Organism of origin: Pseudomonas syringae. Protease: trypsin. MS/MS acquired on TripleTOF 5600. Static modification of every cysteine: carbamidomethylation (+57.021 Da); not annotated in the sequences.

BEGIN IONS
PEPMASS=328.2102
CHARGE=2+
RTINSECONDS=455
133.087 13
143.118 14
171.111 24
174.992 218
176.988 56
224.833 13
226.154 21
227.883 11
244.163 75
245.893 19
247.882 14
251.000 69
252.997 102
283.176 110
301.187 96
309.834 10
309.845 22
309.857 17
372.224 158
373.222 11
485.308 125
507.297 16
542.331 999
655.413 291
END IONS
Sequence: IGIAGPK (0.99)
Precursor mass error: -0.9 ppm | Backbone bonds with an ion: 5 of 6 | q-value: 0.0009 | Order not fixed by the main ion series: P6-K7
Ion assignments:
143.118 a2
171.111 b2
226.154 y2-H2O
244.163 y2
283.176 y3-H2O
301.187 y3
372.224 y4
485.308 y5
542.331 y6
655.413 precursor